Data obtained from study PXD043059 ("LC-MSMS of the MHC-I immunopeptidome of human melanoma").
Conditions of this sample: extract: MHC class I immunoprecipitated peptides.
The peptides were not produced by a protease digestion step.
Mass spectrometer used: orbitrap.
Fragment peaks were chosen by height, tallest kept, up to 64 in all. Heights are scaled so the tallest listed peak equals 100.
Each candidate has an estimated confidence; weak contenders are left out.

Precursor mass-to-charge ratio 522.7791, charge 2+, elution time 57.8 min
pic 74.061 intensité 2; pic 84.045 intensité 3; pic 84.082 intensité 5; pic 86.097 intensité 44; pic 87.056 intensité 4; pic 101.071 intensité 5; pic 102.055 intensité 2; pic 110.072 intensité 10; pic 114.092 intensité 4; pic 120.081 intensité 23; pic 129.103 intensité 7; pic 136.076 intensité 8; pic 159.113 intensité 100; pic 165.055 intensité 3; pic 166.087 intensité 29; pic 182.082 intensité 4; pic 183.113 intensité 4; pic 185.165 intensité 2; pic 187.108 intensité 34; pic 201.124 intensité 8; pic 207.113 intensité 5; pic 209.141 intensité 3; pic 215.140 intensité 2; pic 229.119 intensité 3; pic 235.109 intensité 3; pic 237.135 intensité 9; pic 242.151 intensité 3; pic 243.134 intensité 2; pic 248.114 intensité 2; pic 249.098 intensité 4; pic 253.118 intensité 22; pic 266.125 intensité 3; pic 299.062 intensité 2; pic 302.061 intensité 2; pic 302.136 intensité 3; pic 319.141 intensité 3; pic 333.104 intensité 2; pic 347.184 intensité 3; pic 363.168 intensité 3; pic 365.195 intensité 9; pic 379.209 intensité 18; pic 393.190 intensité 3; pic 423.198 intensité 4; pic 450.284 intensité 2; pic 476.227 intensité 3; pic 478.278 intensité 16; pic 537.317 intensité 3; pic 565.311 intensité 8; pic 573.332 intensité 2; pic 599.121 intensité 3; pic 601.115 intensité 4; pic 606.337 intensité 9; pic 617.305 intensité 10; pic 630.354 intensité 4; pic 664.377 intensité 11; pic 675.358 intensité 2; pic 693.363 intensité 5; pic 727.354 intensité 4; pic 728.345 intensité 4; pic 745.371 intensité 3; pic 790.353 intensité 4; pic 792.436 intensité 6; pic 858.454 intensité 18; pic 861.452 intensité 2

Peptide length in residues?
It has 9 residues.

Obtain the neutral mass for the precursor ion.
Subtract 1.00728 from the m/z and multiply the result by 2: 1043.544 Da.

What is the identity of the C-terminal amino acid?
Phenylalanine [F].

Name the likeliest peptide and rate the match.
SVIQHVQSF (confidence 99%)

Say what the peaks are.
84.045 (imm. Q-NH3), 86.097 (imm. L/I), 101.071 (imm. Q), 110.072 (imm. H), 120.081 (imm. F), 159.113 (a2), 166.087 (y1), 187.108 (b2), 209.141 (int HV-CO), 235.109 (y2-H2O), 237.135 (int HV), 242.151 (int IQ), 253.118 (y2), 266.125 (int QH), 363.168 (y3-H2O), 365.195 (int QHV), 379.209 (int IQH), 478.278 (int VIQH), 537.317 (a5), 565.311 (b5), 617.305 (y5), 664.377 (b6), 727.354 (y6-H2O), 728.345 (y6-NH3), 745.371 (y6), 792.436 (b7), 858.454 (y7), 861.452 (b8-H2O)

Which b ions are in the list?
b2, b5, b6 and b7.